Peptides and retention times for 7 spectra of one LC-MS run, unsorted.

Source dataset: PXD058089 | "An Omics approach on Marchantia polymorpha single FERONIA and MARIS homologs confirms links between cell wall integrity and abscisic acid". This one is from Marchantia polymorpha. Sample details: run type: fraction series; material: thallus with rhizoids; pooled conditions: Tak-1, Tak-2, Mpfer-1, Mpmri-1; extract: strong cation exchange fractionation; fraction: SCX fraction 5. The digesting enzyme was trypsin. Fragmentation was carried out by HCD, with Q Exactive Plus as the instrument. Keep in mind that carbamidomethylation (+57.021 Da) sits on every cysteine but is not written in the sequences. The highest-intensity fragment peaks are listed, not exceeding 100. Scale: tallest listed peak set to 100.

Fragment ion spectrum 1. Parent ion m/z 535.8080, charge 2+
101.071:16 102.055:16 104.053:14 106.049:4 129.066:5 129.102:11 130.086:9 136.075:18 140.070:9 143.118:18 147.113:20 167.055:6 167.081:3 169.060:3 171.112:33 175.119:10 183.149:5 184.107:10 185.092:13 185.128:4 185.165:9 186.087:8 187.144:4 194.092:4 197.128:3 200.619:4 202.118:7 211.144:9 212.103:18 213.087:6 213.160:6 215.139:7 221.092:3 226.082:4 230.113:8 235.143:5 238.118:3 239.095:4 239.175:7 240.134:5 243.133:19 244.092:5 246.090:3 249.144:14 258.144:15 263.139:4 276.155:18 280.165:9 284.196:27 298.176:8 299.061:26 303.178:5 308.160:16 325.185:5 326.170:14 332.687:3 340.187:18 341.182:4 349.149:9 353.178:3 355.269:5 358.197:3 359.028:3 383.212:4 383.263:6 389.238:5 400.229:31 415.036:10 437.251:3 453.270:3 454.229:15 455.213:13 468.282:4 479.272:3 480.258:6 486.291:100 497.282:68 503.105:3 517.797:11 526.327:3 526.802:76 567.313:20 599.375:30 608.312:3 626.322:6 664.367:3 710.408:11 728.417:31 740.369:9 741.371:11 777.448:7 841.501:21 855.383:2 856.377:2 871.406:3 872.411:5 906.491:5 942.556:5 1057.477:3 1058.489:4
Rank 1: QTIEIPLEK
ID confidence: confident, 99%
Peak assignments:
ion	m/z
a(1)+	101.071
E immonium	102.055
y(1)-H2O+	129.102
y(1)-NH3+	130.086
y(1)+	147.113
int. IP-CO	183.149
int. TI-CO	187.144
int. TI-H2O	197.128
a(2)+	202.118
int. IP	211.144
b(2)-H2O+	212.103
b(2)-NH3+	213.087
int. TI	215.139
b(2)+	230.113
int. IE	243.133
y(2)-H2O+	258.144
y(2)+	276.155
b(3)-H2O+	325.185
b(3)-NH3+	326.170
int. EIP	340.187
y(3)+	389.238
int. IEIP	453.270
b(4)-H2O+	454.229
b(4)-NH3+	455.213
y(4)-H2O+	468.282
y(4)+	486.291
parent-H2O++	526.802
b(5)-H2O+	567.313
y(5)+	599.375
b(6)-H2O+	664.367
y(6)-H2O+	710.408
y(6)+	728.417
b(7)-H2O+	777.448
y(7)+	841.501
b(8)-H2O+	906.491
y(8)+	942.556
Probably mixed in: VALVYGQMNEPPGAR/3 at m/z 534.61, with b(2)+ 171.112, y(1)+ 175.119, b(3)+ 284.196, y(3)+ 303.178, b(4)+ 383.263, y(4)+ 400.229, y(5)+ 497.282, y(6)+ 626.322, y(7)+ 740.369, y(8)+ 871.406
Elution time: 66.9 minutes

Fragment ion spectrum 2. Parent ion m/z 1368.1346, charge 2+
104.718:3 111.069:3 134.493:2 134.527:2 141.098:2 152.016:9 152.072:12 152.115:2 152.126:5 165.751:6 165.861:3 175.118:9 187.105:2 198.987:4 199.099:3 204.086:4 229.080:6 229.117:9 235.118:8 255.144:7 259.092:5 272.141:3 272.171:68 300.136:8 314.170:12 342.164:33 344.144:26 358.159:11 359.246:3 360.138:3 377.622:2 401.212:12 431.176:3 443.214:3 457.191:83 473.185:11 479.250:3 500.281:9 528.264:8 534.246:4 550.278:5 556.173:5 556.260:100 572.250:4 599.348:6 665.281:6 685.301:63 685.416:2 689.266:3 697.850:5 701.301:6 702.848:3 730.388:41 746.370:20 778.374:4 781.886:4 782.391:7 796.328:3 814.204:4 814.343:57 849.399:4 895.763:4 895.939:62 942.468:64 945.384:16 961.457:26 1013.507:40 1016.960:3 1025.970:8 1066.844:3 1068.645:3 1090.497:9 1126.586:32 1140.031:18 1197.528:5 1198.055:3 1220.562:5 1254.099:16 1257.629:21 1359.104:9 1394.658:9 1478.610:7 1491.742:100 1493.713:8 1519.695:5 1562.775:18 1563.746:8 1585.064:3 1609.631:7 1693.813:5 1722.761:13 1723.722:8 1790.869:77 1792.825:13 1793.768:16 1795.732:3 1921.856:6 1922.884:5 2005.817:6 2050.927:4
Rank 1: (ac)-ADIDVEEMPMAPHMLAPDMVVEPR
ID confidence: confident, 99%
Peak assignments:
ion	m/z
y(1)+	175.118
b(2)+	229.080
int. DI	229.117
int. PH	235.118
y(2)-NH3+	255.144
int. EE	259.092
y(2)+	272.171
int. PMA	300.136
a(3)+	314.170
b(3)+	342.164
int. DID	344.144
int. VEE	358.159
int. MPM	360.138
y(3)+	401.212
int. MPMA	431.176
int. DIDV	443.214
b(4)+	457.191
int. DVEE	473.185
y(4)+	500.281
a(5)+	528.264
int. PMAPH	534.246
int. PHMLA	550.278
b(5)+	556.260
y(5)+	599.348
b(6)+	685.301
y(12)++	697.850
y(6)+	730.388
y(13)++	746.370
y(14)++	781.886
y(14)++ isotope	782.391
b(7)-H2O+	796.328
b(7)+	814.343
y(16)++	895.939
y(8)+	942.468
b(8)+	945.384
y(17)++	961.457
y(9)+	1013.507
y(18)++	1025.970
y(19)++	1090.497
y(10)+	1126.586
y(20)++	1140.031
y(22)++	1254.099
y(11)+	1257.629
b(13)+	1478.610
y(13)+	1491.742
y(14)+	1562.775
y(15)+	1693.813
b(15)+	1722.761
y(16)+	1790.869
b(16)+	1793.768
Elution time: 94.9 minutes

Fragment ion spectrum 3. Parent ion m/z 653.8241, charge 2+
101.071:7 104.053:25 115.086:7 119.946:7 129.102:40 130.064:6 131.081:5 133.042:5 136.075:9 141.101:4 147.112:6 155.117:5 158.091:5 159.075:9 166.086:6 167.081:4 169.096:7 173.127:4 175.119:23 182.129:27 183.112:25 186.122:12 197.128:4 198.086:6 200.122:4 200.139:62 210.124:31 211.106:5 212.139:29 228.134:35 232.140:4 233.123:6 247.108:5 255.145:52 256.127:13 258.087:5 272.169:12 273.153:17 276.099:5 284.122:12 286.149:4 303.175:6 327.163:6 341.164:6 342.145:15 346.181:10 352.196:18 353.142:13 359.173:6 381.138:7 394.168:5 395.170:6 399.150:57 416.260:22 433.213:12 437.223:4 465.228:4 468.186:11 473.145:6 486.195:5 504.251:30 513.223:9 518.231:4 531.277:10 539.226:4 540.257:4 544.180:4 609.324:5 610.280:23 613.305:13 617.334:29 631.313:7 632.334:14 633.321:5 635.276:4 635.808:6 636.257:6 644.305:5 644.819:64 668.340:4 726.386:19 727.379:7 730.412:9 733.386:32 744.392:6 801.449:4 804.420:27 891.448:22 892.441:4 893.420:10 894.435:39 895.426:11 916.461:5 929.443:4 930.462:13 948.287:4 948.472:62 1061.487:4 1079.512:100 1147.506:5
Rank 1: QVMGSATTDIQR
ID confidence: confident, 99%
Peak assignments:
ion	m/z
a(1)+	101.071
M immonium	104.053
int. SA-CO	131.081
y(1)-NH3+	158.091
int. SA	159.075
y(1)+	175.119
a(2)+	200.139
b(2)-H2O+	210.124
b(2)-NH3+	211.106
b(2)+	228.134
int. MGS	276.099
y(2)-NH3+	286.149
y(2)+	303.175
b(3)-H2O+	341.164
b(3)-NH3+	342.145
b(3)+	359.173
y(3)+	416.260
y(8)-H2O++	437.223
b(5)-NH3+	486.195
y(10)++	540.257
y(5)+	632.334
parent-H2O++	644.819
y(6)+	733.386
y(7)+	804.420
y(8)+	891.448
y(9)-H2O+	930.462
y(9)+	948.472
y(10)-H2O+	1061.487
y(10)+	1079.512
Elution time: 38.5 minutes

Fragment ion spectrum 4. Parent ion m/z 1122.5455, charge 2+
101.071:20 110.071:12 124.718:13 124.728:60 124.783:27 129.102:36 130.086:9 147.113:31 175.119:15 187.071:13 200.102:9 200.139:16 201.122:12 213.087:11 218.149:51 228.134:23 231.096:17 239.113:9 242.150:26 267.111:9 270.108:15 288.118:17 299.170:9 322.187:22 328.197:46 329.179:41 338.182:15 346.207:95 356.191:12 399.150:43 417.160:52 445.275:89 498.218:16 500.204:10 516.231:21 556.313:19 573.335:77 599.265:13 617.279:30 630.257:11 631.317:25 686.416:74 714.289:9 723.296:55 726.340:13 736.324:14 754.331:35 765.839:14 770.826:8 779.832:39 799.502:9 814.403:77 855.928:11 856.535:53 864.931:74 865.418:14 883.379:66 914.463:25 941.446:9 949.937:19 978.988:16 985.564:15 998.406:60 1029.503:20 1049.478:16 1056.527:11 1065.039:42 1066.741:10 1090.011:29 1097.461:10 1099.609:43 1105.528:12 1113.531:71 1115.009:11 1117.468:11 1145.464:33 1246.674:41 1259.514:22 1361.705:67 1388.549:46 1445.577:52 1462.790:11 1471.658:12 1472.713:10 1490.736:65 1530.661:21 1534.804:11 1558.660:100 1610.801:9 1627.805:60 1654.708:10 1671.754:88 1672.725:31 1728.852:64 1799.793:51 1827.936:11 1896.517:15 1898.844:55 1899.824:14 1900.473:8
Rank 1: DATEVTHEDFNEGIIQVQAK
ID confidence: confident, 99%
Peak assignments:
ion	m/z
Q immonium	101.071
H immonium	110.071
y(1)-H2O+	129.102
y(1)-NH3+	130.086
y(1)+	147.113
b(2)+	187.071
int. QA	200.102
y(2)-H2O+	200.139
y(2)-NH3+	201.122
int. TE-H2O	213.087
y(2)+	218.149
int. QV	228.134
int. TE	231.096
int. TH	239.113
int. IQ	242.150
int. HE	267.111
b(3)-H2O+	270.108
b(3)+	288.118
int. VQA	299.170
y(3)-H2O+	328.197
y(3)-NH3+	329.179
int. VTH	338.182
y(3)+	346.207
int. QVQ	356.191
b(4)-H2O+	399.150
b(4)+	417.160
y(4)+	445.275
b(5)-H2O+	498.218
b(5)+	516.231
y(5)-NH3+	556.313
y(5)+	573.335
b(6)-H2O+	599.265
b(6)+	617.279
b(11)++	630.257
y(6)+	686.416
b(13)-H2O++	714.289
b(13)++	723.296
a(7)+	726.340
b(7)-H2O+	736.324
b(7)+	754.331
b(14)-H2O++	770.826
b(14)++	779.832
y(7)+	799.502
y(14)++	814.403
y(15)-H2O++	855.928
y(8)+	856.535
y(15)++	864.931
b(8)+	883.379
y(16)++	914.463
b(17)++	949.937
y(17)++	978.988
y(9)+	985.564
b(9)+	998.406
y(18)++	1029.503
b(19)++	1049.478
y(19)-NH3++	1056.527
y(19)++	1065.039
y(10)+	1099.609
parent-H2O++	1113.531
b(10)+	1145.464
y(11)+	1246.674
b(11)+	1259.514
y(12)+	1361.705
b(12)+	1388.549
b(13)+	1445.577
y(13)-H2O+	1472.713
y(13)+	1490.736
a(14)+	1530.661
b(14)+	1558.660
y(14)-NH3+	1610.801
y(14)+	1627.805
b(15)-NH3+	1654.708
b(15)+	1671.754
y(15)+	1728.852
b(16)+	1799.793
y(16)+	1827.936
b(17)+	1898.844
Elution time: 75.5 minutes

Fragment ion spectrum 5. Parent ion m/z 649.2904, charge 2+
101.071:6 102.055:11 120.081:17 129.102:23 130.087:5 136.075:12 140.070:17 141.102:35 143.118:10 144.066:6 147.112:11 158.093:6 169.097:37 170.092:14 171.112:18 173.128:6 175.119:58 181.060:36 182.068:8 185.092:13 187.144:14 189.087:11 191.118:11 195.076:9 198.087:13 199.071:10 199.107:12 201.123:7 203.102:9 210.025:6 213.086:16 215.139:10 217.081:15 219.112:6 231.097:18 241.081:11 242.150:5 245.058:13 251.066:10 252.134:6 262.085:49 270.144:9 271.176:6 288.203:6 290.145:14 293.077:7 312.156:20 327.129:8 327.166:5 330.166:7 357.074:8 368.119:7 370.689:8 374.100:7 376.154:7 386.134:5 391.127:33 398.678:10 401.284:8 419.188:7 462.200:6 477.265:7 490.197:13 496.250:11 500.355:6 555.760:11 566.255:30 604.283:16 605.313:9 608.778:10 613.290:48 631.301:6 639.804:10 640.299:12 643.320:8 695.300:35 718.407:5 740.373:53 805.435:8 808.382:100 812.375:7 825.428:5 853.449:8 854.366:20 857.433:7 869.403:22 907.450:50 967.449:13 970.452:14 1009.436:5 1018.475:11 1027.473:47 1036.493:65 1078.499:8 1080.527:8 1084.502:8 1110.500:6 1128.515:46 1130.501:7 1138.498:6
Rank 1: NM(ox)EVLEFEDR
ID confidence: confident, 99%
Peak assignments:
ion	m/z
E immonium	102.055
F immonium	120.081
y(1)-NH3+	158.093
y(1)+	175.119
b(2)-CH4SO+	198.087
b(2)-NH3+	245.058
b(2)+	262.085
y(2)+	290.145
b(3)-CH4SO+	327.129
b(3)-NH3+	374.100
int. M(ox)EV	376.154
b(3)+	391.127
y(3)+	419.188
a(4)+	462.200
b(4)+	490.197
y(4)+	566.255
y(5)+	695.300
y(6)+	808.382
y(7)+	907.450
y(8)-H2O+	1018.475
y(8)+	1036.493
Elution time: 58.7 minutes

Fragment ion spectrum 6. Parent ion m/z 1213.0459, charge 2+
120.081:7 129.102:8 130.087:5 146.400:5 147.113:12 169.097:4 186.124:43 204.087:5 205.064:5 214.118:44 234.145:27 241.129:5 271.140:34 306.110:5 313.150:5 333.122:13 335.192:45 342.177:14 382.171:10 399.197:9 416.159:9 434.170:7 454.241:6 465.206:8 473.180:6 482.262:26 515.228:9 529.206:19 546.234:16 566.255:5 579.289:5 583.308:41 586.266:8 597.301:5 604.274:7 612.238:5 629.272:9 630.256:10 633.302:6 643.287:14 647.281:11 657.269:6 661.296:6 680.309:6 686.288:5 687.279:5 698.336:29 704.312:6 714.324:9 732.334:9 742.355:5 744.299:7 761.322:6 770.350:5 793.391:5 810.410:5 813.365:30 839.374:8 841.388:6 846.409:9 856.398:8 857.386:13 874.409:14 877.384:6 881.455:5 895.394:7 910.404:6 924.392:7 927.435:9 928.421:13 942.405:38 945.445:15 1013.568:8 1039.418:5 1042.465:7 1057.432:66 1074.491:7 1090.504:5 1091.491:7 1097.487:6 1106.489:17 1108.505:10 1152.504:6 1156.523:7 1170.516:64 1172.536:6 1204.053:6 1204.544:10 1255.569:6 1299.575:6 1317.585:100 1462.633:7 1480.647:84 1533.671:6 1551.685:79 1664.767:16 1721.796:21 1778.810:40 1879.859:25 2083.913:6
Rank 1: NVGAGM(ox)TGGLAYFLDEDDTFTSK
ID confidence: confident, 99%
Peak assignments:
ion	m/z
F immonium	120.081
y(1)-H2O+	129.102
y(1)-NH3+	130.087
y(1)+	147.113
a(2)+	186.124
int. GM(ox)	205.064
b(2)+	214.118
y(2)+	234.145
b(3)+	271.140
int. GM(ox)T	306.110
int. GAGM(ox)	333.122
y(3)+	335.192
b(4)+	342.177
b(5)-NH3+	382.171
b(5)+	399.197
y(4)+	482.262
b(6)-NH3+	529.206
b(6)+	546.234
y(5)+	583.308
b(7)-H2O+	629.272
b(7)-NH3+	630.256
b(7)+	647.281
b(8)-H2O+	686.288
b(8)-NH3+	687.279
y(6)+	698.336
b(9)-NH3+	744.299
b(9)+	761.322
b(10)-CH4SO+	810.410
y(7)+	813.365
a(10)+	846.409
b(10)-H2O+	856.398
b(10)-NH3+	857.386
b(10)+	874.409
y(8)-H2O+	924.392
b(11)-H2O+	927.435
b(11)-NH3+	928.421
y(8)+	942.405
b(11)+	945.445
y(9)-H2O+	1039.418
y(19)++	1042.465
y(9)+	1057.432
y(21)-CH4SO++	1074.491
b(12)-H2O+	1090.504
b(12)-NH3+	1091.491
y(21)-H2O++	1097.487
y(21)++	1106.489
b(12)+	1108.505
y(10)-H2O+	1152.504
y(10)+	1170.516
b(13)+	1255.569
y(11)-H2O+	1299.575
y(11)+	1317.585
y(12)-H2O+	1462.633
y(12)+	1480.647
y(13)-H2O+	1533.671
y(13)+	1551.685
y(14)+	1664.767
y(15)+	1721.796
y(16)+	1778.810
y(17)+	1879.859
y(19)+	2083.913
Elution time: 89.3 minutes

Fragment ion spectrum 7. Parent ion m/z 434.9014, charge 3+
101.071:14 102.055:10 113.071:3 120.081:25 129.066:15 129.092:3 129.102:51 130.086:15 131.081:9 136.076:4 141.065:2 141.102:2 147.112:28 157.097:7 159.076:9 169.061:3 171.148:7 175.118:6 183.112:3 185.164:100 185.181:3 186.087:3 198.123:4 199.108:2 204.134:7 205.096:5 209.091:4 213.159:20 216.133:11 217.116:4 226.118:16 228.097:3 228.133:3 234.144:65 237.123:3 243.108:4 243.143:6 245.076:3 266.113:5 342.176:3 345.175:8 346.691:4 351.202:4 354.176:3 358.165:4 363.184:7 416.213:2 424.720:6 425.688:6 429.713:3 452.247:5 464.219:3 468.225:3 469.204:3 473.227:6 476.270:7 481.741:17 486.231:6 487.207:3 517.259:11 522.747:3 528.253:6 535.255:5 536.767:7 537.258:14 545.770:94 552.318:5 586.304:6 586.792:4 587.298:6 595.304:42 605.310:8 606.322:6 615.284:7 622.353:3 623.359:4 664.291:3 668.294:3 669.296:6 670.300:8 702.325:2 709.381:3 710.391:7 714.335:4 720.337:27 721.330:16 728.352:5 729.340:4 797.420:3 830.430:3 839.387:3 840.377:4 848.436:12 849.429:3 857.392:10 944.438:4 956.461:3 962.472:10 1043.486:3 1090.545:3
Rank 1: IVGANKDELESK
ID confidence: confident, 99%
Peak assignments:
ion	m/z
int. GA-CO	101.071
E immonium	102.055
int. GA	129.066
y(1)-H2O+	129.102
y(1)-NH3+	130.086
y(1)+	147.112
int. VG	157.097
a(2)+	185.164
int. AN	186.087
b(2)+	213.159
y(2)-H2O+	216.133
y(2)-NH3+	217.116
int. VGA	228.133
y(2)+	234.144
int. GAN	243.108
int. NK	243.143
int. DE	245.076
int. VGAN	342.176
y(3)-H2O+	345.175
y(3)+	363.184
y(7)++	424.720
y(8)-NH3++	473.227
y(4)+	476.270
y(8)++	481.741
y(9)++	517.259
y(10)-H2O++	536.767
y(10)-NH3++	537.258
y(10)++	545.770
y(11)-H2O++	586.304
y(11)-NH3++	586.792
y(5)-H2O+	587.298
y(11)++	595.304
y(5)+	605.310
y(6)-H2O+	702.325
y(6)+	720.337
y(7)-H2O+	830.430
y(7)+	848.436
y(8)+	962.472
Elution time: 26.9 minutes